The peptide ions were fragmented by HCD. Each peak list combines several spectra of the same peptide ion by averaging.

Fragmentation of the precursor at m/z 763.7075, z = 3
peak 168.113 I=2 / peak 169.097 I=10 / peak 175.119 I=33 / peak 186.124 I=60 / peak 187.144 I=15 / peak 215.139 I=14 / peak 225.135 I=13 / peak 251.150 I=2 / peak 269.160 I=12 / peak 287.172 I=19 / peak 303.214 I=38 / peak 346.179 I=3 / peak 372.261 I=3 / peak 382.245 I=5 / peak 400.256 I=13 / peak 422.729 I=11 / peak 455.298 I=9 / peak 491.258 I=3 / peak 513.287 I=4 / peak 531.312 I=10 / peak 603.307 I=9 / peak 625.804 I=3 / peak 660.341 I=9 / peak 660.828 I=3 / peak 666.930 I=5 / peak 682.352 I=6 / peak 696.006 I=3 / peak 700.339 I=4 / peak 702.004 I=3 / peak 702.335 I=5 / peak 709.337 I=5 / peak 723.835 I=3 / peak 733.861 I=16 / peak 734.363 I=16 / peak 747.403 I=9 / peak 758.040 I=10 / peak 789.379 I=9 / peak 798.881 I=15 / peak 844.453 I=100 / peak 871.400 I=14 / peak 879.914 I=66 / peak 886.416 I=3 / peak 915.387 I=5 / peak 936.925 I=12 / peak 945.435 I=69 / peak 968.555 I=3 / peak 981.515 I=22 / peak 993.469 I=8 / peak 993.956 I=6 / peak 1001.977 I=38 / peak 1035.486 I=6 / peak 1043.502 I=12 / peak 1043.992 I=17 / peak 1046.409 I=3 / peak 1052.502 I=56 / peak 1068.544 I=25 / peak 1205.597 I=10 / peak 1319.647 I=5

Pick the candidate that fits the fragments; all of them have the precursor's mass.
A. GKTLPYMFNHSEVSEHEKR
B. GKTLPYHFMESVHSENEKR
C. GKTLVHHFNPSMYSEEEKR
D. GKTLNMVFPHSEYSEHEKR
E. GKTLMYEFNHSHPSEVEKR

Answer: E
How many b and y ions does each candidate match? 9 for A, 9 for B, 9 for C, 9 for D and 19 for E.

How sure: 0.99
Peak labels:
- 168.113: b2-H2O
- 169.097: b2-NH3
- 175.119: y1
- 186.124: b2
- 187.144: internal-TL-CO
- 215.139: internal-TL
- 269.160: b3-H2O
- 287.172: b3
- 303.214: y2
- 346.179: internal-TLM
- 372.261: a4
- 382.245: b4-H2O
- 400.256: b4
- 422.729: y7(2+)
- 491.258: y8(2+)
- 513.287: b5-H2O
- 603.307: y10(2+)
- 702.004: y17(3+)
- 702.335: y17(3+) iso1
- 733.861: y12(2+)
- 734.363: y12(2+) iso1
- 747.403: y6
- 758.040: prec-NH3(3+)
- 789.379: y13-H2O(2+)
- 844.453: y7
- 936.925: y15-NH3(2+)
- 945.435: y15(2+)
- 981.515: y8
- 993.469: y16-NH3(2+)
- 993.956: b17(2+)
- 1001.977: y16(2+)
- 1043.502: y17-H2O(2+)
- 1043.992: y17-NH3(2+)
- 1052.502: y17(2+)
- 1068.544: y9
- 1205.597: y10
- 1319.647: y11